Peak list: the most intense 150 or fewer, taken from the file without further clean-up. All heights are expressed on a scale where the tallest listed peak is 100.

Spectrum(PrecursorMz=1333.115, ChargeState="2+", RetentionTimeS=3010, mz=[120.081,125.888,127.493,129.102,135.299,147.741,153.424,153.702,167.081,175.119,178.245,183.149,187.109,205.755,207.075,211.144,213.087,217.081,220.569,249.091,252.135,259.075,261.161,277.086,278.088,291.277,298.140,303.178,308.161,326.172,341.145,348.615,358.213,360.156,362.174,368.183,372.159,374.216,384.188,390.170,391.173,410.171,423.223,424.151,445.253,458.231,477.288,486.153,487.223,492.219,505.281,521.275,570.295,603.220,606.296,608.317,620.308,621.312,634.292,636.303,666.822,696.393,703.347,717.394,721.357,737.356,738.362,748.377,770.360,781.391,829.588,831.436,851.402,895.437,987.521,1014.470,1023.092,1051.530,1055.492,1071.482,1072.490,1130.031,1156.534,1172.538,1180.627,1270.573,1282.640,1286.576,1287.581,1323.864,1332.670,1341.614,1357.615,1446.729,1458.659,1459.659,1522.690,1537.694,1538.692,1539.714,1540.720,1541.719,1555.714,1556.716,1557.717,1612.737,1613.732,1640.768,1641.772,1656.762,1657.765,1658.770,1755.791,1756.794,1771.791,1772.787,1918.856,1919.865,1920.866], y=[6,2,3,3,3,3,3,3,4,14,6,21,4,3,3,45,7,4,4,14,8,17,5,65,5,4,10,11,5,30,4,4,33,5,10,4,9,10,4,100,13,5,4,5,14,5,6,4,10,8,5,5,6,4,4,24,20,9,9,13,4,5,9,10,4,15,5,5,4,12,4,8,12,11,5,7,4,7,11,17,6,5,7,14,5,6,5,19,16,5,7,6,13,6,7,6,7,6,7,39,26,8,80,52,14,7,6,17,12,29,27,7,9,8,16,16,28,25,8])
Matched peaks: nothing assigned
Proposed sequence: not identified
Precursor neutral mass: 2664.215 Da

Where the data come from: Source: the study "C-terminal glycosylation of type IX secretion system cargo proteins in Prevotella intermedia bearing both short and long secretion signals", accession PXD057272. The sample was obtained from Prevotella intermedia ATCC 25611 = DSM 20706. The protein sample was treated with trypsin for digestion. Recorded on Orbitrap Fusion Lumos.